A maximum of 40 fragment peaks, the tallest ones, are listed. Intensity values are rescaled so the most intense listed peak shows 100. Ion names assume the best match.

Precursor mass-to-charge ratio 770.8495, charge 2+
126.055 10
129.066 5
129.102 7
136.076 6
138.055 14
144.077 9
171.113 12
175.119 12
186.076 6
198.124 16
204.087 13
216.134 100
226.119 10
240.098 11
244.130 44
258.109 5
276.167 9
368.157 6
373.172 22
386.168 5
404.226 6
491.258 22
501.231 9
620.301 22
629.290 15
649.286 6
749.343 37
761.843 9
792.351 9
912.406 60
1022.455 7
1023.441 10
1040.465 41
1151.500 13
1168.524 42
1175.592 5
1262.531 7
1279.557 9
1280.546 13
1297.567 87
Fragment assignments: [(175.119, "y1 +R"), (276.167, "y2 +T"), (404.226, "y3 +Q"), (491.258, "y4 +S"), (620.301, "y5 +E"), (749.343, "y6 +E"), (912.406, "y7 +Y"), (1040.465, "y8 +Q"), (1168.524, "y9 +Q"), (1297.567, "y10 +E"), (649.286, "y10++"), (244.130, "b2 +[+57.0215]-SV"), (373.172, "b3 +E"), (501.231, "b4 +Q"), (629.290, "b5 +Q"), (792.351, "b6 +Y"), (1022.455, "y8-H2O"), (1023.441, "y8-NH3"), (1151.500, "y9-NH3"), (1279.557, "y10-H2O"), (1280.546, "y10-NH3"), (226.119, "b2-H2O"), (216.134, "a2"), (761.843, "precursor-H2O++"), (240.098, "EQ-H2O internal"), (258.109, "EQ internal"), (368.157, "EQQ-H2O internal"), (386.168, "EQQ internal"), (136.076, "immonium Y")]
Best hit: [+57.0215]-SVEQQYEESQTR (65%) or anything else (35%)
Neutral mass: 1539.684 Da

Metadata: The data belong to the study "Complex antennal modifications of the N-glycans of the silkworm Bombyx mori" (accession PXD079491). The material is from Bombyx mori. Sample conditions: extract: HILIC glycopeptide enrichment, trypsin in-solution digest. The digestion used trypsin. Peptides were fragmented with HCD and the spectra were recorded on Q Exactive HF.